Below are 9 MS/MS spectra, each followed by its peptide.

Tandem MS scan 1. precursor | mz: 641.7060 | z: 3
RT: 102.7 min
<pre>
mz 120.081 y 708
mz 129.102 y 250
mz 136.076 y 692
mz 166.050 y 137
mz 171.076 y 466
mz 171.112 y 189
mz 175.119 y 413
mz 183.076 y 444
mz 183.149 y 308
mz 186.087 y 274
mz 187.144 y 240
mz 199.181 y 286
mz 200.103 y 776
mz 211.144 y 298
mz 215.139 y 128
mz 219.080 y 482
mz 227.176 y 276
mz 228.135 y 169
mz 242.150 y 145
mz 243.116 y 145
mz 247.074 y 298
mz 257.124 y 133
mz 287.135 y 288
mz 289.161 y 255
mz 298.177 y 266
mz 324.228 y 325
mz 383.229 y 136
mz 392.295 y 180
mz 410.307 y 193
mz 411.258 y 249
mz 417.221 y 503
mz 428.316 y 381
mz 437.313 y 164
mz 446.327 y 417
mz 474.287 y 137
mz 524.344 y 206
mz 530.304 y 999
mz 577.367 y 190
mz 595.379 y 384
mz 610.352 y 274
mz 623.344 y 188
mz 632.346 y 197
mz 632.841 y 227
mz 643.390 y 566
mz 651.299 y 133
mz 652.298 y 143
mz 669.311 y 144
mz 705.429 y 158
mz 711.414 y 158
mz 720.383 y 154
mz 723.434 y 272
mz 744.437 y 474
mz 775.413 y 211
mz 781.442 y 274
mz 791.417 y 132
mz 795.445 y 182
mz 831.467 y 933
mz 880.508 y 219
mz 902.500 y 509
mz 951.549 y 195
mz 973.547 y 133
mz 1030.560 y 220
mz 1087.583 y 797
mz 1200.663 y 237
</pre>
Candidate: AQSPILLLGGAASTLLQNR
Match confidence: 99%
Other candidates: none
PTMs: none; Formula: C84H147N25O26; Calculated monoisotopic mass: 1922.0949 Da; Protein match: 2-hydroxyacyl-CoA lyase 2 (ILVBL, A1L0T0); Protein positions: 139-157
Ions assigned: 171.112 is LG internal; 175.119 is y1; 183.076 is b2-NH3; 183.149 is PI-CO internal; 186.087 is GGA internal; 187.144 is TL-CO internal; 199.181 is IL-CO internal; 200.103 is b2; 211.144 is PI internal; 215.139 is TL internal; 227.176 is IL internal; 228.135 is LGG internal; 242.150 is LQ internal; 257.124 is GGAA internal; 287.135 is b3; 289.161 is y2; 298.177 is SPI internal; 324.228 is PIL internal; 411.258 is SPIL internal; 417.221 is y3; 437.313 is PILL internal; 530.304 is y4; 610.352 is b6; 643.390 is y5; 705.429 is b7-H2O; 723.434 is b7; 744.437 is y6; 831.467 is y7; 902.500 is y8; 973.547 is y9; 1030.560 is y10; 1087.583 is y11; 1200.663 is y12

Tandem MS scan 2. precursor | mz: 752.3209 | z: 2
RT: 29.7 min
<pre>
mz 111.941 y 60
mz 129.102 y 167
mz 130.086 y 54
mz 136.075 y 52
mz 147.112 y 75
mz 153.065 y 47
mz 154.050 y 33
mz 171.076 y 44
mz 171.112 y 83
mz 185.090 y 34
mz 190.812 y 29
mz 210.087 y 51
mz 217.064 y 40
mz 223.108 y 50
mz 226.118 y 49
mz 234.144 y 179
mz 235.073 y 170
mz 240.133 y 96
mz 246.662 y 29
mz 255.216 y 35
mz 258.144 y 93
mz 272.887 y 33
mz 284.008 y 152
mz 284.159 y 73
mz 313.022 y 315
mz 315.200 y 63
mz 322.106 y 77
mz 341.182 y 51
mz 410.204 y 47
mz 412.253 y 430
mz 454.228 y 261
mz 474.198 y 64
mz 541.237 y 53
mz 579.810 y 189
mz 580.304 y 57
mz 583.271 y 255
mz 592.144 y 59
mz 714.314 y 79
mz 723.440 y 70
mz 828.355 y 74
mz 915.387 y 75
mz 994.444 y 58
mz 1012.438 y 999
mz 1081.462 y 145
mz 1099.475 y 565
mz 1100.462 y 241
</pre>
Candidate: LGSM[Oxidation]SPSNMEGYSK
Match confidence: 99%
Other candidates: none
PTMs: oxidation on M4; Formula: C61H98N16O24S2; Calculated monoisotopic mass: 1502.6381 Da; Protein match: Coxsackievirus and adenovirus receptor (CXADR, P78310); Protein positions: 302-315
Ions assigned: 129.102 is y1-H2O; 130.086 is y1-NH3; 136.075 is immonium Y; 147.112 is y1; 171.112 is b2; 185.090 is SP internal; 217.064 is SM[Oxidation]-H2O internal; 234.144 is y2; 235.073 is SM[Oxidation] internal; 240.133 is b3-H2O; 258.144 is b3; 322.106 is SM[Oxidation]S internal; 341.182 is b4-CH4SO; 454.228 is y4; 474.198 is b5-H2O; 541.237 is y10-H2O^2+; 583.271 is y5; 714.314 is y6; 828.355 is y7; 915.387 is y8; 1012.438 is y9; 1081.462 is y10-H2O; 1099.475 is y10

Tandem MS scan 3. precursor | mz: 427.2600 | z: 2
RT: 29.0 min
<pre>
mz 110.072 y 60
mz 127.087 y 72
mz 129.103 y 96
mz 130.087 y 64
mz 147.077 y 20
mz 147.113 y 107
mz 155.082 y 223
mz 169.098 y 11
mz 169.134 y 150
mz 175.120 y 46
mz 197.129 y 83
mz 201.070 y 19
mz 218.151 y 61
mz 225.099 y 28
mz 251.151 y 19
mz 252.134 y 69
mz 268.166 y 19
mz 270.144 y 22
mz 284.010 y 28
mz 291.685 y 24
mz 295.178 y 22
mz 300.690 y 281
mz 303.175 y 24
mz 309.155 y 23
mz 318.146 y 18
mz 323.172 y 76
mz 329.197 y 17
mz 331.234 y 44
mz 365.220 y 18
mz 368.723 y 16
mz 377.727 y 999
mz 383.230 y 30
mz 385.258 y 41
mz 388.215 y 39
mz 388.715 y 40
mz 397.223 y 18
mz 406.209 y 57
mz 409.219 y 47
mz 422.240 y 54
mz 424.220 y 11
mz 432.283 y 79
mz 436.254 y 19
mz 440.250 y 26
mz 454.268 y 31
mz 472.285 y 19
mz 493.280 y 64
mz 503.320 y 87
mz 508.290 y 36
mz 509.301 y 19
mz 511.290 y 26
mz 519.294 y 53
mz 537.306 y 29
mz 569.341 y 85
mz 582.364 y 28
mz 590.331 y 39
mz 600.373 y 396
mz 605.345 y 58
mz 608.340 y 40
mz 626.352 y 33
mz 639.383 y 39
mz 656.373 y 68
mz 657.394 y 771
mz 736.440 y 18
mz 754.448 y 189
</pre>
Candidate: VPGPATLAK
Match confidence: 99%
Other candidates: none
PTMs: none; Formula: C39H68N10O11; Calculated monoisotopic mass: 852.5069 Da; Protein match: FLYWCH family member 2 (FLYWCH2, Q96CP2); Protein positions: 70-78
Ions assigned: 127.087 is PG-CO internal; 129.103 is y1-H2O; 130.087 is y1-NH3; 147.113 is y1; 155.082 is PG internal; 169.098 is PA internal; 169.134 is a2; 197.129 is b2; 218.151 is y2; 252.134 is PGP internal; 270.144 is PAT internal; 291.685 is y6-H2O^2+; 300.690 is y6^2+; 323.172 is PGPA internal; 329.197 is y7^2+; 331.234 is y3; 368.723 is y8-H2O^2+; 377.727 is y8^2+; 383.230 is PATL internal; 422.240 is b5; 424.220 is PGPAT internal; 432.283 is y4; 454.268 is PATLA internal; 503.320 is y5; 537.306 is PGPATL internal; 582.364 is y6-H2O; 600.373 is y6; 639.383 is y7-H2O; 657.394 is y7; 736.440 is y8-H2O; 754.448 is y8

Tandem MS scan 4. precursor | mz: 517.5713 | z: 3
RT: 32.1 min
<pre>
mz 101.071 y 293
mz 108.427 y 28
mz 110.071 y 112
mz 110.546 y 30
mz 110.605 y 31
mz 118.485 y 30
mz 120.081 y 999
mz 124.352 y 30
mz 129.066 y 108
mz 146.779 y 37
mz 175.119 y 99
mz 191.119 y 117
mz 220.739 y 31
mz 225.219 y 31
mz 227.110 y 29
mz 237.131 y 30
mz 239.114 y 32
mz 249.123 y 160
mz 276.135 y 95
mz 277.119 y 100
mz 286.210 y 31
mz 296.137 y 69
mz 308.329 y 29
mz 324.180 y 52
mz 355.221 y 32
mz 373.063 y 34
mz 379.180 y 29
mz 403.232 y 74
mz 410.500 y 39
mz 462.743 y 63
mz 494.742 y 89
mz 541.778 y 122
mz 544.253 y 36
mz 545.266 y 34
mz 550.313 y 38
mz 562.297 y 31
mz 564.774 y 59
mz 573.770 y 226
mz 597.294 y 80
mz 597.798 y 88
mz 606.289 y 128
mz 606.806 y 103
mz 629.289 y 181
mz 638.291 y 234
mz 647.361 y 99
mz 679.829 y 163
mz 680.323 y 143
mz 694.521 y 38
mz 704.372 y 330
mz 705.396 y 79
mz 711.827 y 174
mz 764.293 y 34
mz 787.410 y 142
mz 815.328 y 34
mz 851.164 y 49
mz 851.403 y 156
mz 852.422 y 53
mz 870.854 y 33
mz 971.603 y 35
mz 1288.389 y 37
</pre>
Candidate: GAFEGTHM[Oxidation]GPFVER
Match confidence: 99%
Other candidates: none
PTMs: oxidation on M8; Formula: C68H99N19O21S; Calculated monoisotopic mass: 1549.6984 Da; Protein match: EH domain-containing protein 2 (EHD2, Q9NZN4); Protein positions: 412-425
Ions assigned: 101.071 is a2; 110.071 is immonium H; 120.081 is immonium F; 129.066 is b2; 175.119 is y1; 239.114 is TH internal; 249.123 is FE-CO internal; 276.135 is b3; 277.119 is FE internal; 296.137 is GTH internal; 324.180 is y5^2+; 403.232 is y3; 494.742 is y8^2+; 545.266 is y9^2+; 564.774 is y10-H2O^2+; 573.770 is y10^2+; 629.289 is y11-H2O^2+; 638.291 is y11^2+; 647.361 is y5; 679.829 is y12-CH4SO^2+; 704.372 is y6; 711.827 is y12^2+; 787.410 is y7-CH4SO; 851.403 is y7

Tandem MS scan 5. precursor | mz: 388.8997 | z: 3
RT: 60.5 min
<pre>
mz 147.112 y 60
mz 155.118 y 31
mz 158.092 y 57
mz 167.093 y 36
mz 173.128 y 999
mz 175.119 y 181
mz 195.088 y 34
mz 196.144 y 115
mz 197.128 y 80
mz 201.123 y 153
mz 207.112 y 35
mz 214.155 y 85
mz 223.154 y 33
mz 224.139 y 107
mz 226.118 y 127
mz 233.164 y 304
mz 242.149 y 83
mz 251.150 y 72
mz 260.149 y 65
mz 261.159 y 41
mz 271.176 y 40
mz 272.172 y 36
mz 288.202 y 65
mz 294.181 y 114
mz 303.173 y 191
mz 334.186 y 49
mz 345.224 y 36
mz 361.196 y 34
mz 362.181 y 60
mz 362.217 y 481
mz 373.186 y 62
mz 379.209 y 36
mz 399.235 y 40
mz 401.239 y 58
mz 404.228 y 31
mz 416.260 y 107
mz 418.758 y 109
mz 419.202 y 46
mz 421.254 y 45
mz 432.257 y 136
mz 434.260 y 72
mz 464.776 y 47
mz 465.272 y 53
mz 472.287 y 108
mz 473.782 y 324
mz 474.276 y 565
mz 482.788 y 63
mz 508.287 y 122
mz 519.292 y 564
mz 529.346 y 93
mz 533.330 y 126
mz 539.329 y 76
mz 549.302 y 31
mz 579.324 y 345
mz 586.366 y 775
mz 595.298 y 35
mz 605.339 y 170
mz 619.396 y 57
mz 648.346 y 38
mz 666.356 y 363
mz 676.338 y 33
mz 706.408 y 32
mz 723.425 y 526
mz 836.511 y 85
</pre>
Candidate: SLQLHGLQLR
Match confidence: 99%
Other candidates: none
PTMs: none; Formula: C51H89N17O14; Calculated monoisotopic mass: 1163.6775 Da; Protein match: RNA cytosine C(5)-methyltransferase NSUN2 (NSUN2, Q08J23); Protein positions: 292-301
Ions assigned: 158.092 is y1-NH3; 167.093 is HG-CO internal; 173.128 is a2; 175.119 is y1; 195.088 is HG internal; 201.123 is b2; 214.155 is LQ-CO internal; 223.154 is LH-CO internal; 242.149 is LQ internal; 251.150 is LH internal; 271.176 is y2-NH3; 288.202 is y2; 362.217 is y6^2+; 379.209 is QLH internal; 399.235 is y3-NH3; 416.260 is y3; 418.758 is y7^2+; 421.254 is LHGL internal; 474.276 is y8-NH3^2+; 482.788 is y8^2+; 529.346 is y4; 539.329 is y9^2+; 579.324 is b5; 586.366 is y5; 723.425 is y6; 836.511 is y7

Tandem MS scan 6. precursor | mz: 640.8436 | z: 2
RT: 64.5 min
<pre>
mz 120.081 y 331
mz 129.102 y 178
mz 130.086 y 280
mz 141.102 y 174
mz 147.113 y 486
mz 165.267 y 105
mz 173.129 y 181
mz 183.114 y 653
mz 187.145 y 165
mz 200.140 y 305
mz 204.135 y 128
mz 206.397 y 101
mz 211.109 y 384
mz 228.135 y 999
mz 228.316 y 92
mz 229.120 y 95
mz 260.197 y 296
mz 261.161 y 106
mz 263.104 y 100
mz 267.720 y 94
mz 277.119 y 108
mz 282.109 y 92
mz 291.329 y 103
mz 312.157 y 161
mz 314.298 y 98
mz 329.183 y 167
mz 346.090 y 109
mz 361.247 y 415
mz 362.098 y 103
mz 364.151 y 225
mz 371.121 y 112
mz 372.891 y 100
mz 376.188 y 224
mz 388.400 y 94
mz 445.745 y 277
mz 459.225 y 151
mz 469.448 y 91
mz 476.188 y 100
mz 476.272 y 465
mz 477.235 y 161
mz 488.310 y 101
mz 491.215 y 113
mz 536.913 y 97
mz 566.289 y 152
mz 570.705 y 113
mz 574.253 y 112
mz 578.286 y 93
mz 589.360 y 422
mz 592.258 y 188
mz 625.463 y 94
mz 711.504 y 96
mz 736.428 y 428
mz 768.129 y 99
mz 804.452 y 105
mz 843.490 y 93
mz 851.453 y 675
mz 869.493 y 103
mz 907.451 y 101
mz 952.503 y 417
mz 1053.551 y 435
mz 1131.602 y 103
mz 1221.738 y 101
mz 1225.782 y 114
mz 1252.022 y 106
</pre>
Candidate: LNTTDFLDTIK
Match confidence: 99%
Other candidates: none
PTMs: none; Formula: C57H93N13O20; Calculated monoisotopic mass: 1279.6660 Da; Protein match: Isocitrate dehydrogenase [NADP], mitochondrial (IDH2, P48735); Protein positions: 432-442
Ions assigned: 120.081 is immonium F; 129.102 is y1-H2O; 130.086 is y1-NH3; 147.113 is y1; 200.140 is a2; 211.109 is b2-NH3; 228.135 is b2; 229.120 is LD internal; 260.197 is y2; 261.161 is FL internal; 263.104 is DF internal; 312.157 is b3-NH3; 329.183 is b3; 361.247 is y3; 364.151 is TDF internal; 376.188 is DFL internal; 476.272 is y4; 477.235 is TDFL internal; 491.215 is DFLD internal; 589.360 is y5; 736.428 is y6; 851.453 is y7; 952.503 is y8; 1053.551 is y9

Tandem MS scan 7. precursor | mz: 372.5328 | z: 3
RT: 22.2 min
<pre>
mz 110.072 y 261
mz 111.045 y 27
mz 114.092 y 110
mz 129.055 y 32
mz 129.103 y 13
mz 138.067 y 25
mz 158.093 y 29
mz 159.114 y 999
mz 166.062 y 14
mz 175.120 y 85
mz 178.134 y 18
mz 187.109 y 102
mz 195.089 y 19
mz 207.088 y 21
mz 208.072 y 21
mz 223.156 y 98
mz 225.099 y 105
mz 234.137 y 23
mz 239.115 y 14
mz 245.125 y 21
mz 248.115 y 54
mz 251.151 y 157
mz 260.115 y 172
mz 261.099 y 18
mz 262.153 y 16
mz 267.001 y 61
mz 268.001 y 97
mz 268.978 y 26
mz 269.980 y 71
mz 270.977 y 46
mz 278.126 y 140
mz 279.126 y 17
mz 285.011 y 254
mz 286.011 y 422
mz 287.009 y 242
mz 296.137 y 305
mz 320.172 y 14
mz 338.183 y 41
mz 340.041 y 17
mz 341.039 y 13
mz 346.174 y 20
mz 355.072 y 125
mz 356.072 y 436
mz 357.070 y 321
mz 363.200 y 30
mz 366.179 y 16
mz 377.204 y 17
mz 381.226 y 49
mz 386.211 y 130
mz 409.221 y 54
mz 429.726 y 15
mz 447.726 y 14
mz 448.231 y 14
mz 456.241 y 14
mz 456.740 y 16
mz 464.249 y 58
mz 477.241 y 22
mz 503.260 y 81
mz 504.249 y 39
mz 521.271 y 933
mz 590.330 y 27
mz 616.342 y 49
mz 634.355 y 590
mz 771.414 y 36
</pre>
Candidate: SVASHLGTTSR
Match confidence: 99%
Other candidates: none
PTMs: none; Formula: C45H78N16O17; Calculated monoisotopic mass: 1114.5731 Da; Protein match: Tumor necrosis factor ligand superfamily member 8 (TNFSF8, P32971); Protein positions: 26-36
Ions assigned: 110.072 is immonium H; 158.093 is y1-NH3; 159.114 is a2; 175.120 is y1; 187.109 is b2; 207.088 is SH-H2O internal; 223.156 is HL-CO internal; 225.099 is SH internal; 245.125 is y2-NH3; 251.151 is HL internal; 262.153 is y2; 278.126 is ASH-H2O internal; 296.137 is ASH internal; 320.172 is SHL-H2O internal; 338.183 is SHL internal; 346.174 is y3-NH3; 363.200 is y3; 377.204 is b8^2+; 386.211 is y7^2+; 409.221 is ASHL internal; 429.726 is y8^2+; 456.241 is y9-H2O^2+; 456.740 is y9-H2O^2+ isotope; 464.249 is y4; 503.260 is y5-H2O; 504.249 is y5-NH3; 521.271 is y5; 616.342 is y6-H2O; 634.355 is y6; 771.414 is y7

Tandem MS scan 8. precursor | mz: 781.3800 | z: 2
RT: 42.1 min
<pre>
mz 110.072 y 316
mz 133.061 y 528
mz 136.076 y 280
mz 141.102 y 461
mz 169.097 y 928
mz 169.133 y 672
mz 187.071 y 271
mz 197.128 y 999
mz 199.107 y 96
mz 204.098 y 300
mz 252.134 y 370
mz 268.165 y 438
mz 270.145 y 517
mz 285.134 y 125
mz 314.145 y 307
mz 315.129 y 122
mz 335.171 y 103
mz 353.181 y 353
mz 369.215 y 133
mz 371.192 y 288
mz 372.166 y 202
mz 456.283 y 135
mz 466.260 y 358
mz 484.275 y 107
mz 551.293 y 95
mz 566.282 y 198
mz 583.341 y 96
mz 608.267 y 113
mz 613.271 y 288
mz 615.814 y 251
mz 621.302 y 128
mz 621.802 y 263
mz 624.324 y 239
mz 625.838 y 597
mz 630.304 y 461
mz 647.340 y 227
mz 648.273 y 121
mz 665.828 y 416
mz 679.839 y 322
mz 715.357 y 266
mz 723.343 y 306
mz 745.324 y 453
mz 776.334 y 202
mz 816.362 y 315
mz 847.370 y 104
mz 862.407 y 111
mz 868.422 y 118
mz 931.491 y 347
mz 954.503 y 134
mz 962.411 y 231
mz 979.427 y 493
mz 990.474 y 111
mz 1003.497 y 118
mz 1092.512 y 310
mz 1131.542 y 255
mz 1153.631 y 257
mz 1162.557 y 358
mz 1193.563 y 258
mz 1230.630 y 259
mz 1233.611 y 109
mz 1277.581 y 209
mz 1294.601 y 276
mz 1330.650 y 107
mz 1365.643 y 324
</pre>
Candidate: VPATTLYAHFEQAN
Match confidence: 90%
Other candidates: none
PTMs: none; Formula: C71H104N18O22; Calculated monoisotopic mass: 1560.7573 Da; Protein match: Nucleoporin p54 (NUP54, Q7Z3B4); Protein positions: 256-269
Ions assigned: 110.072 is immonium H; 133.061 is y1; 136.076 is immonium Y; 141.102 is PA-CO internal; 169.097 is PA internal; 169.133 is a2; 187.071 is y2-NH3; 197.128 is b2; 204.098 is y2; 252.134 is PAT-H2O internal; 268.165 is b3; 270.145 is PAT internal; 285.134 is HF internal; 314.145 is y3-H2O; 315.129 is y3-NH3; 369.215 is b4; 371.192 is PATT internal; 372.166 is YAH internal; 484.275 is PATTL internal; 551.293 is b10^2+; 583.341 is b6; 608.267 is y5; 615.814 is b11^2+; 647.340 is PATTLY internal; 679.839 is b12^2+; 715.357 is b13^2+; 723.343 is y13-NH3^2+; 745.324 is y6; 816.362 is y7; 954.503 is b9; 962.411 is y8-NH3; 979.427 is y8; 1092.512 is y9; 1193.563 is y10; 1230.630 is b11; 1277.581 is y11-NH3; 1294.601 is y11; 1365.643 is y12

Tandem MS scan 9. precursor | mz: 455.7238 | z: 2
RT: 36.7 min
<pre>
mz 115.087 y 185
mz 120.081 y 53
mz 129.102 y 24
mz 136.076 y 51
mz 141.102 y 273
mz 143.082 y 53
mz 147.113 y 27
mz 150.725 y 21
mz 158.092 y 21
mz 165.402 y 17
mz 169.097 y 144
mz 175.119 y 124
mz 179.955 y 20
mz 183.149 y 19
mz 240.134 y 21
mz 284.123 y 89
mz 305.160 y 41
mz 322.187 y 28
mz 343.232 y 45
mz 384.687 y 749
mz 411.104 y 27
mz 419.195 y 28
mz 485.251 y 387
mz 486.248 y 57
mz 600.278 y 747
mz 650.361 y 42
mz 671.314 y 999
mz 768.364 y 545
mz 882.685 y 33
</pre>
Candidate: AAPADYFR
Match confidence: 99%
Other candidates: none
PTMs: none; Formula: C42H59N11O12; Calculated monoisotopic mass: 909.4345 Da; Protein match: Nucleoporin p58/p45 (NUP58, Q9BVL2); Protein positions: 340-347
Ions assigned: 115.087 is a2; 120.081 is immonium F; 136.076 is immonium Y; 141.102 is AP-CO internal; 143.082 is b2; 158.092 is y1-NH3; 169.097 is AP internal; 175.119 is y1; 240.134 is b3; 284.123 is PAD internal; 305.160 is y2-NH3; 322.187 is y2; 384.687 is y6^2+; 485.251 is y3; 600.278 is y4; 671.314 is y5; 768.364 is y6

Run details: Biological source: Homo sapiens. The data were collected using HCD fragmentation.